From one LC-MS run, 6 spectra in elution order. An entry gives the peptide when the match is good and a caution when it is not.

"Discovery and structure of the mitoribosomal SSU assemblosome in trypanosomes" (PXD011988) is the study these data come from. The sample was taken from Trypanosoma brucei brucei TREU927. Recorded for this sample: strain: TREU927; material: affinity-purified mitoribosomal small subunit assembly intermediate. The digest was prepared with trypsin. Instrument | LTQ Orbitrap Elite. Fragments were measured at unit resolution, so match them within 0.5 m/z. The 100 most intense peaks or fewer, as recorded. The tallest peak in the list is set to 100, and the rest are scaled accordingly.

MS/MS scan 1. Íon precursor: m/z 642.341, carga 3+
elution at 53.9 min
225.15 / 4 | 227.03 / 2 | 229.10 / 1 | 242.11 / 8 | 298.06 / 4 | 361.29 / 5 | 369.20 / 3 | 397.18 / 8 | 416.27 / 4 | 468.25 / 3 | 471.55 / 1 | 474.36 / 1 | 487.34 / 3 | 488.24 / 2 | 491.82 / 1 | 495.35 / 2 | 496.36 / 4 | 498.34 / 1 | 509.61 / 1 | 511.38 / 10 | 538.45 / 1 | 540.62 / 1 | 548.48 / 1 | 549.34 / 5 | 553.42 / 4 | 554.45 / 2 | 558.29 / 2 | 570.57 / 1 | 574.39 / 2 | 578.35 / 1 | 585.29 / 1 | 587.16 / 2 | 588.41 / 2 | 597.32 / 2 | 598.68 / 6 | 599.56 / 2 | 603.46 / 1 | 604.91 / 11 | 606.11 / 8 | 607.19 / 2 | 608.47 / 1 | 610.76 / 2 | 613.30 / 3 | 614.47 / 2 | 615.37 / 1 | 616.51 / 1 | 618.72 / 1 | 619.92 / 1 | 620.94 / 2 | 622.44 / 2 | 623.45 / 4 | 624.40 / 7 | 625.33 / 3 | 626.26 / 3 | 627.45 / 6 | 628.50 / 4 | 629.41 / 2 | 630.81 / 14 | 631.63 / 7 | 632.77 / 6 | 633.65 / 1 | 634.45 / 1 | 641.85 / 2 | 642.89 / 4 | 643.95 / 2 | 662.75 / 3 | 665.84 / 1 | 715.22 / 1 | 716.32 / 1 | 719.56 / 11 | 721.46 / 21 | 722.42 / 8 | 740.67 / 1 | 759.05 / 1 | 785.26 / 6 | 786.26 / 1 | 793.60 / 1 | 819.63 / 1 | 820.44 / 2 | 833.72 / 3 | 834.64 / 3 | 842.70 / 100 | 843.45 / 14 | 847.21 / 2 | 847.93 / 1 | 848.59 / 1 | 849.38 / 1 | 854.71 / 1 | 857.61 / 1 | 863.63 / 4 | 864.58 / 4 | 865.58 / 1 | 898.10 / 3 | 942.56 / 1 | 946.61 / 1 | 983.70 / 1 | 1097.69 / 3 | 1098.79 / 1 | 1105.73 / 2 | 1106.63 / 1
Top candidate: LQN(+0.98)MNLINYVPHAQLR
Posterior probability: 85%
Could also be: LQNMN(+0.98)LINYVPHAQLR (confidence 10%)
The site of the modification is ambiguous.
Calculated monoisotopic mass: 1923.9989 Da
Cleavages seen: 9 of 15
Protein match: Uncharacterized protein (Tb09.211.3000, Q38DK6)
Peak labels, taking the likeliest candidate:
416.27 → y3
487.34 → y4
624.40 → y5
721.46 → y6
820.44 → y7
1097.69 → y9
549.34 → y9++
719.56 → y12++
842.70 → y14++
604.91 → y15+++
242.11 → b2
553.42 → b9++
225.15 → b2-NH3
625.33 → y5 isotope
722.42 → y6 isotope
1098.79 → y9 isotope

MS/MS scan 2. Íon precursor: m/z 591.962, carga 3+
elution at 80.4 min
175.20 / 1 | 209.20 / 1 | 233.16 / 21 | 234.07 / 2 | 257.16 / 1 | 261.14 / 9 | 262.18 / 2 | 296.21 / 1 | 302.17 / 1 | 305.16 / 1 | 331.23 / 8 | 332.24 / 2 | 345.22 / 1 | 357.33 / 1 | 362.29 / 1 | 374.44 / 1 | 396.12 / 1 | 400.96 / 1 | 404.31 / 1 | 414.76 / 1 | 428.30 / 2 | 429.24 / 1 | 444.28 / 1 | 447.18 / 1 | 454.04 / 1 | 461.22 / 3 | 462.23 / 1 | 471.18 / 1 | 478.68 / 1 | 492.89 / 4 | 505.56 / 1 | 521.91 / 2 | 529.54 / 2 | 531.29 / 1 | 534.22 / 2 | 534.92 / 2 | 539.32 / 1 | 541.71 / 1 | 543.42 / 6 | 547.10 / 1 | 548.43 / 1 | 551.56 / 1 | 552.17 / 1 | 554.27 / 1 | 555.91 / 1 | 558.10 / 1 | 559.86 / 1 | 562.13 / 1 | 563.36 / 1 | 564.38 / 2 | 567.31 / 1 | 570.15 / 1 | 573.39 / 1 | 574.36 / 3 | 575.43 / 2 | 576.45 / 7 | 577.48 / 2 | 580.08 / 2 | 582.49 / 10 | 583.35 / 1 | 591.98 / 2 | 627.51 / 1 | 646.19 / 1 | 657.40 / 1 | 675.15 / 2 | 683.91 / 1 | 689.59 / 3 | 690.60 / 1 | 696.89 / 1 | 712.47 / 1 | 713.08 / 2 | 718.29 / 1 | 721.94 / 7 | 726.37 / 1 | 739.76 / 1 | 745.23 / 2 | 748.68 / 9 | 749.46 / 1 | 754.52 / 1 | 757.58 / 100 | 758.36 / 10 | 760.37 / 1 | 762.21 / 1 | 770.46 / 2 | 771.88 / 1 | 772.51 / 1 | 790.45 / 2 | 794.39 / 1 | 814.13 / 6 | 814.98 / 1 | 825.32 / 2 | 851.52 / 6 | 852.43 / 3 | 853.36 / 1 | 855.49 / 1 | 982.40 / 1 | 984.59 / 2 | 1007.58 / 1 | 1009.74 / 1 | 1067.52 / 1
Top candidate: unknown

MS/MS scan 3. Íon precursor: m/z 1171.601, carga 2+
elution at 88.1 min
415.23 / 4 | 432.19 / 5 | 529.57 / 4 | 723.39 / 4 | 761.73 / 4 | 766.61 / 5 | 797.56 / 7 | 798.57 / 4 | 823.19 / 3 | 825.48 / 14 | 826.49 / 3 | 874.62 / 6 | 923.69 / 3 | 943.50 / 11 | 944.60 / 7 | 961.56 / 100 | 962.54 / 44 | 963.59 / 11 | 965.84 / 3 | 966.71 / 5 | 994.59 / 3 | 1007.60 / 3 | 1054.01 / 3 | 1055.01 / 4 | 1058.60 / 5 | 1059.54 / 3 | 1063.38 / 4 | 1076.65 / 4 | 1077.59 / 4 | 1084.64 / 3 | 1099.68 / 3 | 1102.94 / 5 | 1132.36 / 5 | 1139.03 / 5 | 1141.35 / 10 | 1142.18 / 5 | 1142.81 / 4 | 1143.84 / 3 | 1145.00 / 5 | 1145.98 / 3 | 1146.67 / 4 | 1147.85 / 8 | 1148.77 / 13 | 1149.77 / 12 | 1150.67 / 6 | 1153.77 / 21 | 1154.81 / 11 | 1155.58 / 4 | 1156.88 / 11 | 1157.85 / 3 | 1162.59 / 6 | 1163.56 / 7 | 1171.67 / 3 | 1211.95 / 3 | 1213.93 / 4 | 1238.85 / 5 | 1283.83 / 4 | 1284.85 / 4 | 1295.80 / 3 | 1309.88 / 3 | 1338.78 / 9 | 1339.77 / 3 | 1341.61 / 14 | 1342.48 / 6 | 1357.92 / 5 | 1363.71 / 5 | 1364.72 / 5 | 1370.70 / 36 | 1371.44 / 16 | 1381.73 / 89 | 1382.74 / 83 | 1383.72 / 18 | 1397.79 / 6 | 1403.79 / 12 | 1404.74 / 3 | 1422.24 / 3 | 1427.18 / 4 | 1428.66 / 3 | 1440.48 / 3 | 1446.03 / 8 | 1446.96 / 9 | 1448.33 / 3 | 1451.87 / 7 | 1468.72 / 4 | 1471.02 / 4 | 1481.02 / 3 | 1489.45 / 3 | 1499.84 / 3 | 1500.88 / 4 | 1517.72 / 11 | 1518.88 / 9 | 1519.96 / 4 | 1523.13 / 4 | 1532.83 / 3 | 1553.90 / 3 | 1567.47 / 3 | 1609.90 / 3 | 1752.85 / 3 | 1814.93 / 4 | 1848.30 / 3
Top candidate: AFQILTEALGSLDSISQNSGLR + a sodium ion in place of a proton (+21.982 Da) (site open)
Posterior probability: 40%
Could also be: none
Peak labels:
874.62 → y8
961.56 → y9
1076.65 → y10
1446.96 → y14
1517.72 → y15
825.48 → b7
1153.77 → b11
1381.73 → b13
1468.72 → b14
415.23 → y4-NH3
943.50 → y9-H2O
1058.60 → y10-H2O
1499.84 → y15-H2O
1500.88 → y15-NH3
1752.85 → y17-NH3
1363.71 → b13-H2O
1364.72 → b13-NH3
1451.87 → b14-NH3
797.56 → a7
1553.90 → a15
826.49 → b7 isotope
962.54 → y9 isotope
1154.81 → b11 isotope
1382.74 → b13 isotope
1518.88 → y15 isotope

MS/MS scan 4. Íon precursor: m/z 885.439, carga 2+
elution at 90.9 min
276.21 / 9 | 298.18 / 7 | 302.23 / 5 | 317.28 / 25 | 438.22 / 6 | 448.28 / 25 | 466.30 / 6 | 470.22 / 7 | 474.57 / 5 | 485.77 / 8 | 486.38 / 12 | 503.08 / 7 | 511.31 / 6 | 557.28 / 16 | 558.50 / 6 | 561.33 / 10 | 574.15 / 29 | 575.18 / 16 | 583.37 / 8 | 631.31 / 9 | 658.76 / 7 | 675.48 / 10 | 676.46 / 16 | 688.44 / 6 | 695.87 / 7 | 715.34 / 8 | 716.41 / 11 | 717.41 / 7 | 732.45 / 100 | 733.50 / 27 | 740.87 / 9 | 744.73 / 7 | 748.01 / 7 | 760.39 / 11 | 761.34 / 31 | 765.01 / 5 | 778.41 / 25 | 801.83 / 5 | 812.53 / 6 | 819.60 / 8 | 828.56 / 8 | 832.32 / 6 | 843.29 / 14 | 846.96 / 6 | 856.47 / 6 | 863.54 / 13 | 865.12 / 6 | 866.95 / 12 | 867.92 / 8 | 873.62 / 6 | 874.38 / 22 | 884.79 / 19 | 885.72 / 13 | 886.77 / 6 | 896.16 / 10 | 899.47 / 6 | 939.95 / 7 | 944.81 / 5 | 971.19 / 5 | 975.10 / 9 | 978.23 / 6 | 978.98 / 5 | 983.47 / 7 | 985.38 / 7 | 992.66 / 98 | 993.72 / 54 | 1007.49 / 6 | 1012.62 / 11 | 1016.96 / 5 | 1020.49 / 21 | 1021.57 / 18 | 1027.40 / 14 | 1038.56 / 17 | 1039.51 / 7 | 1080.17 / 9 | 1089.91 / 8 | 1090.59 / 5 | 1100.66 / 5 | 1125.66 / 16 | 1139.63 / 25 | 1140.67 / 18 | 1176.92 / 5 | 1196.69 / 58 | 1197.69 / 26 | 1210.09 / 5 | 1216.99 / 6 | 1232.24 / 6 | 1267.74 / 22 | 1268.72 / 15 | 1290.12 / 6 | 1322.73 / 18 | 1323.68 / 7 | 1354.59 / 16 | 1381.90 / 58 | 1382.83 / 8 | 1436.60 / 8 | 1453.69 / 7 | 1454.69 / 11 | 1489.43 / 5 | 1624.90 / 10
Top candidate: N(+0.98)C(+57.02)INAGFLFGNLMGLK
Posterior probability: 60%
Could also be: NC(+57.02)IN(+0.98)AGFLFGNLMGLK (confidence 40%)
The site of the modification is ambiguous.
Protein match: AMP-dependent synthetase/ligase domain-containing protein (Tb06.4M18.120, Q584V5)
Peak labels, taking the likeliest candidate:
317.28 → y3
448.28 → y4
561.33 → y5
675.48 → y6
732.45 → y7
992.66 → y9
1139.63 → y10
1196.69 → y11
1267.74 → y12
1381.90 → y13
748.01 → y14++
276.21 → b2
574.15 → b5
631.31 → b6
778.41 → b7
1038.56 → b9
1322.73 → b12
1453.69 → b13
715.34 → y7-NH3
557.28 → b5-NH3
760.39 → b7-H2O
761.34 → b7-NH3
874.38 → b8-NH3
1020.49 → b9-H2O
1436.60 → b13-NH3
733.50 → y7 isotope
993.72 → y9 isotope
1039.51 → b9 isotope
1140.67 → y10 isotope
1197.69 → y11 isotope
1268.72 → y12 isotope
1323.68 → b12 isotope
1382.83 → y13 isotope

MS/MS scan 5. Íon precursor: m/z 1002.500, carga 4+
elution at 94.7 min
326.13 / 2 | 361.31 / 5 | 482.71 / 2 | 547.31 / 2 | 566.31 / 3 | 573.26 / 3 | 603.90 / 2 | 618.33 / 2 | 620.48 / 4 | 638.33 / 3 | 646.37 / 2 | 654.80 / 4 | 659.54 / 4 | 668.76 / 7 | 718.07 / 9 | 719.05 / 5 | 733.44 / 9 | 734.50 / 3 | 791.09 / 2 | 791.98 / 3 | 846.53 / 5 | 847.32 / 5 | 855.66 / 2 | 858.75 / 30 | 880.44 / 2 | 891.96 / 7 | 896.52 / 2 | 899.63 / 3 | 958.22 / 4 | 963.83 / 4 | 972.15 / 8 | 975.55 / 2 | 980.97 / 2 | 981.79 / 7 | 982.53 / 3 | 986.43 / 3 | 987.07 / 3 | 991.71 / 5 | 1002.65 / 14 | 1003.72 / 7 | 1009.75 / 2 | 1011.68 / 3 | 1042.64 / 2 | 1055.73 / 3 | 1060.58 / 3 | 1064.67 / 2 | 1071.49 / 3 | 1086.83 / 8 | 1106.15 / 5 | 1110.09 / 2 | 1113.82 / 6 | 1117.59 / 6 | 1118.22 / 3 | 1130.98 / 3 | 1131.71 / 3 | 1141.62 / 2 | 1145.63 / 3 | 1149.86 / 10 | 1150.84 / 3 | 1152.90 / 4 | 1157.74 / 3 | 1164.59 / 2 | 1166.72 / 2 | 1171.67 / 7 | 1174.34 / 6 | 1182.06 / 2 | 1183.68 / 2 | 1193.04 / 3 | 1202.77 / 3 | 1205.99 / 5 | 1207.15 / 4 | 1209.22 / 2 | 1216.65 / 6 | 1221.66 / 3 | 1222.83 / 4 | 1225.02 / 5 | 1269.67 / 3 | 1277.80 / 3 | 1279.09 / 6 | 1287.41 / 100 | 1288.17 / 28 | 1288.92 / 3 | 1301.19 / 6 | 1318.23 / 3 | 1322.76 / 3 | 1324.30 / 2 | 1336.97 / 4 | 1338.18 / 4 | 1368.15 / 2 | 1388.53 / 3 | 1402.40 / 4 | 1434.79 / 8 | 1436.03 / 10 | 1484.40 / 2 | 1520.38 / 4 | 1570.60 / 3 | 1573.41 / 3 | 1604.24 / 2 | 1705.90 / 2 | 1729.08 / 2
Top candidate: LAVVRPDLVGEWVPELNDSDVSSVLC(+57.02)TSTIDAWWR with a sodium ion in place of a proton (+21.982 Da); the site is not settled
Posterior probability: 40%
Could also be: none
Peak labels:
361.31 → y2
547.31 → y3
618.33 → y4
733.44 → y5
1060.58 → y18++
1174.34 → y20++
1287.41 → y22++
1149.86 → b11
1434.79 → b13
718.07 → b13++
1131.71 → b11-H2O
1150.84 → b11 isotope

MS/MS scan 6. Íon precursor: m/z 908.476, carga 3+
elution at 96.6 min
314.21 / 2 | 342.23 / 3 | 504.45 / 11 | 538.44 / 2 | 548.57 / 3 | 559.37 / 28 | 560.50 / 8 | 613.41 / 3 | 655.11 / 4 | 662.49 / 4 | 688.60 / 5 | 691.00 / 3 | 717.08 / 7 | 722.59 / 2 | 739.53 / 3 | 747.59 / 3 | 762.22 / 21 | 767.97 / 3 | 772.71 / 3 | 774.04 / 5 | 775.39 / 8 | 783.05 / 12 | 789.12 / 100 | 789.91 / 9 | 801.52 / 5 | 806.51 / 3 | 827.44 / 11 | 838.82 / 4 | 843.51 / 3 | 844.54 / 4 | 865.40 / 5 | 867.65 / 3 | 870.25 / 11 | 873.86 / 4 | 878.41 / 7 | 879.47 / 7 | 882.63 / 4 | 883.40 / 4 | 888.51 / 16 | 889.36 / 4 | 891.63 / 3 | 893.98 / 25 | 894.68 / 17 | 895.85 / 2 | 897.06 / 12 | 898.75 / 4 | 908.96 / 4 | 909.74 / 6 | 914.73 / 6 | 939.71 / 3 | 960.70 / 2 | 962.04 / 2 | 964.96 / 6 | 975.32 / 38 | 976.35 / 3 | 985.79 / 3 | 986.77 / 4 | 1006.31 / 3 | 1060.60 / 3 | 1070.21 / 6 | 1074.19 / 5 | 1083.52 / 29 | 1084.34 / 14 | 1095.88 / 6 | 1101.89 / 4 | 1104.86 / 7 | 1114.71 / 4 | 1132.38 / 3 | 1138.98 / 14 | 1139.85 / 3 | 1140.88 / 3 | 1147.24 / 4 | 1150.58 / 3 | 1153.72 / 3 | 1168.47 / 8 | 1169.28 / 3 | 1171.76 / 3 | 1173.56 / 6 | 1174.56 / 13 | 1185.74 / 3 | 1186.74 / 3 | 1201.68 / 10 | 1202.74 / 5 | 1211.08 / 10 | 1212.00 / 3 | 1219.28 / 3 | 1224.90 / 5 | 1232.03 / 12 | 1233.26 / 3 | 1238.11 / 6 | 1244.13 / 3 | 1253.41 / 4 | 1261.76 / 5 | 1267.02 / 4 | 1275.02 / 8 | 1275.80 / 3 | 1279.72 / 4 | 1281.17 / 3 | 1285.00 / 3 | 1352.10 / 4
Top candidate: not identified